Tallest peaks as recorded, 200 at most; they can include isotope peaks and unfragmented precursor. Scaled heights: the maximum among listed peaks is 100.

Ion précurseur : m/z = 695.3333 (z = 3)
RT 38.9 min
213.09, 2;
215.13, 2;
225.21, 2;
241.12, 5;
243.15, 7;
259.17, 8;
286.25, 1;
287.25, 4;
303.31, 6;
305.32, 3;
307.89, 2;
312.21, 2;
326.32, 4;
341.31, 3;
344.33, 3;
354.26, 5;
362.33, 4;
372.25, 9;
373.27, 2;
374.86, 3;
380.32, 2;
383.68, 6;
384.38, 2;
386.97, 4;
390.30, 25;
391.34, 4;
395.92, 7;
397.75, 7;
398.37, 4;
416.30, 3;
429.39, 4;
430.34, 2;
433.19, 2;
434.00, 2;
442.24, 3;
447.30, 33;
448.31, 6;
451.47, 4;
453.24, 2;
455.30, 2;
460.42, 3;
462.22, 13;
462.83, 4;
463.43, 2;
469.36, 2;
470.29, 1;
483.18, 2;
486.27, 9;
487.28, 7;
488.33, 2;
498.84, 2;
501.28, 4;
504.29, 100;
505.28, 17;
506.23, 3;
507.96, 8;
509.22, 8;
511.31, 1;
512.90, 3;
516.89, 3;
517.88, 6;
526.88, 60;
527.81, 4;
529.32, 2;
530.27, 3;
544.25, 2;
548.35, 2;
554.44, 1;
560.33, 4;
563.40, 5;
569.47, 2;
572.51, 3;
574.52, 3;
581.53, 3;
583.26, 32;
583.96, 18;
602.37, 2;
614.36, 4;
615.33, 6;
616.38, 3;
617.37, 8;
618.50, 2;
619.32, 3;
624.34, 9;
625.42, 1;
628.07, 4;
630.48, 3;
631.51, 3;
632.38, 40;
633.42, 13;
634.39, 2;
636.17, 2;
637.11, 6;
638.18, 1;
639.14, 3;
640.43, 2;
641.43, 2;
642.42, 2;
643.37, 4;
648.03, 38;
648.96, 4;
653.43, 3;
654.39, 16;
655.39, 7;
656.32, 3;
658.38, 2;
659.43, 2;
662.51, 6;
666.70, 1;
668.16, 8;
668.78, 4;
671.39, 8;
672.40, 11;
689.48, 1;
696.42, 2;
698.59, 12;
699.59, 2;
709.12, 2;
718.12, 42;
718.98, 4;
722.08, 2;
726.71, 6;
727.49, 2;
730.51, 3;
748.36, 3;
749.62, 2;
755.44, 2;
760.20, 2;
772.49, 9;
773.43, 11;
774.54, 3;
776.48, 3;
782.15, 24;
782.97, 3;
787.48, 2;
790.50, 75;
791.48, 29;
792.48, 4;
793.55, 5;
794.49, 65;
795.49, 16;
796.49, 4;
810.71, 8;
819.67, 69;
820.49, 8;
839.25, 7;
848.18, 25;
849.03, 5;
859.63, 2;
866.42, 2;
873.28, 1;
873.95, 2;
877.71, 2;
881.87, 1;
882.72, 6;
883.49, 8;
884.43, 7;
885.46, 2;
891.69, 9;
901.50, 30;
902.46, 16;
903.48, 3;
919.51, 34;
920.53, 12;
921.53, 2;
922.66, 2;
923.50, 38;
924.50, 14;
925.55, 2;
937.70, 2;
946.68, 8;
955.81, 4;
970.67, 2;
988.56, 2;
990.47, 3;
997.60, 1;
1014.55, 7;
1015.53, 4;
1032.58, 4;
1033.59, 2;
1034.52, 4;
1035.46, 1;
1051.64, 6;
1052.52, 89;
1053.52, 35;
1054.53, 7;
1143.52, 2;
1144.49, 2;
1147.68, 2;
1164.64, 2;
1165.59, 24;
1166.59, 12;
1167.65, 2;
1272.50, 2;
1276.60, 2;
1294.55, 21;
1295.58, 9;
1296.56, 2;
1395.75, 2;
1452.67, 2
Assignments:
y2 +QR: 303.31
y3 +S: 390.30
y4 +G: 447.30
y5 +G: 504.29
y6 +Q: 632.38
y8 +TG: 790.50
y9 +E: 919.51
y10 +L: 1032.58
b1 +(+304.21)-G: 362.33
b3 +M(+15.99)D: 624.34
b5 +GI: 794.49
b6 +E: 923.50
b7 +E: 1052.52
b7²⁺: 526.88
b8 +L: 1165.59
b8²⁺: 583.26
b9 +E: 1294.55
b9²⁺: 648.03
b10²⁺ +T: 698.59
b13²⁺ +GQG: 819.67
b14²⁺ +G: 848.18
b15²⁺ +S: 891.69
y3-H2O: 372.25
y5-H2O: 486.27
y6-H2O: 614.36
y7-H2O: 671.39
y7-NH3: 672.40
y8-NH3: 773.43
y9-H2O: 901.50
b5-H2O: 776.48
b7-H2O: 1034.52
b11-H2O²⁺: 718.12
b12-H2O²⁺: 782.15
b13-H2O²⁺: 810.71
y3+i: 391.34
y4+i: 448.31
y5+i: 505.28
b3+i: 625.42
y6+i: 633.42
y8-NH3+i: 774.54
y8+i: 791.48
b5+i: 795.49
y9-H2O+i: 902.46
y9+i: 920.53
b6+i: 924.50
y10+i: 1033.59
b7-H2O+i: 1035.46
b7+i: 1053.52
b8+i: 1166.59
b9+i: 1295.58
Candidate peptides:
1. (+304.21)-GM(+15.99)DGIEELETGQGGSQR (0.99)
Mods: an iTRAQ 8-plex tag on the N-terminus and oxidation on M2 | Molecular formula: C76[13C]7H138N25[15N]O34S | Theoretical neutral mass: 2082.9795 Da | Cleavages seen: 13 of 16 | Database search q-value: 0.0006 | Residues the ladder does not order: M2-D3, G4-I5, Q16-R17

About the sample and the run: Organism of origin: Rattus rattus. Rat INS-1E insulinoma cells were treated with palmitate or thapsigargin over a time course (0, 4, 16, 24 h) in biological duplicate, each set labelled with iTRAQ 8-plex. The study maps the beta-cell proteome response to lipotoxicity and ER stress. Conditions of this sample: material: INS-1E insulinoma cells; strain: INS-1E. The protease here was trypsin. How were the spectra acquired? On LTQ Orbitrap Velos, using CID. The fragment scans are low resolution (about ±0.5 m/z).